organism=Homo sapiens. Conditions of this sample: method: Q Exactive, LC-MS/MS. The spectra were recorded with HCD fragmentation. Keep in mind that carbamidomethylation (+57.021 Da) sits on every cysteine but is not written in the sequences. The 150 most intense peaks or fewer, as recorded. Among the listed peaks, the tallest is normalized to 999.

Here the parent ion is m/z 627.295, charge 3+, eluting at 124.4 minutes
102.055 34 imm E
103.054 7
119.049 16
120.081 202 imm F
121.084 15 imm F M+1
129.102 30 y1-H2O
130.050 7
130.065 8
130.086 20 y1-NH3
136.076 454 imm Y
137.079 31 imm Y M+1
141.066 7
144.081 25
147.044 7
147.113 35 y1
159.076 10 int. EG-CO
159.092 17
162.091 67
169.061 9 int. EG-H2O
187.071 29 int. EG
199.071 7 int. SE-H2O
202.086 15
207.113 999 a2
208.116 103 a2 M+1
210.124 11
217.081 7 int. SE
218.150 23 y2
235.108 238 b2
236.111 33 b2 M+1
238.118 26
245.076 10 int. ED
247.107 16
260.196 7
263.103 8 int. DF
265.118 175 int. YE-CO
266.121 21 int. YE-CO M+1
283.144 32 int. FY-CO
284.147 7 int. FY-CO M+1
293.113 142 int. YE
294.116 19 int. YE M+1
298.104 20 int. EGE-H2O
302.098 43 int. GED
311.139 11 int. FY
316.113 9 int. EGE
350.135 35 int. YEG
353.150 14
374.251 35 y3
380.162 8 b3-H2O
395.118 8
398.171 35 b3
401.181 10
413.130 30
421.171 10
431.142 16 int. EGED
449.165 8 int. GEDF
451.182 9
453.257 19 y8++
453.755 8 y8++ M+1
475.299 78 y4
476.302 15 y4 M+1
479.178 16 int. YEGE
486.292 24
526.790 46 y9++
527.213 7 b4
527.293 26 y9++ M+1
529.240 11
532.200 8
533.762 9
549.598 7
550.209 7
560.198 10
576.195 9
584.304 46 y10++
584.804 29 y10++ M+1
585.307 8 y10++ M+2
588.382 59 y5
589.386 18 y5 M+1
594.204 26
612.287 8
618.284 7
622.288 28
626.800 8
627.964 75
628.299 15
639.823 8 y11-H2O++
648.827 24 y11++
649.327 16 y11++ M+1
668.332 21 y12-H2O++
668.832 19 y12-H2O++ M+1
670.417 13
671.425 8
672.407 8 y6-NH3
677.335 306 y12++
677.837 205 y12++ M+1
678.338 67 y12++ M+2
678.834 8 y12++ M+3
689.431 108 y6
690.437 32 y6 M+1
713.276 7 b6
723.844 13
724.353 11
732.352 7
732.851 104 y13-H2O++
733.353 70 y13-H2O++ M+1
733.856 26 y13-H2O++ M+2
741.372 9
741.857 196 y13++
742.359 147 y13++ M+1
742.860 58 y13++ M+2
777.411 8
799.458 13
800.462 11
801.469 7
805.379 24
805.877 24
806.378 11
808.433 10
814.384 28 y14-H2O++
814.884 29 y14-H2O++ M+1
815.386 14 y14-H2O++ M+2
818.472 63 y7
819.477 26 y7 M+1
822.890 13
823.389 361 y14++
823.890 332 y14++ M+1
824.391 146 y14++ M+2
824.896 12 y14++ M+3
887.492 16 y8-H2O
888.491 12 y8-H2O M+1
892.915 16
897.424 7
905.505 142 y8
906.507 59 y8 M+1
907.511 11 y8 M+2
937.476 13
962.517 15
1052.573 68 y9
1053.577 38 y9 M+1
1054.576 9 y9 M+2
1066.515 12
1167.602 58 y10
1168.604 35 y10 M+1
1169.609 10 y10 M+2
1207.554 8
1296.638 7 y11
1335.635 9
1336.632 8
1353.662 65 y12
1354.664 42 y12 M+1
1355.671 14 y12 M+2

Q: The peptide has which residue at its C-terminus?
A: Lysine, symbol K.

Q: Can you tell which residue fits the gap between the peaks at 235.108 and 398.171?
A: With a residue mass of 163.063, tyrosine (Y) matches the gap of 163.063.

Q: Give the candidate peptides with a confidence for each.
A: SFYEGEDFSETLTRAK
Certainty: very high, 99%

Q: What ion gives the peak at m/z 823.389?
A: At m/z 823.389: y14++, corresponding to the last 14 residues (YEGEDFSETLTRAK), charge 2+.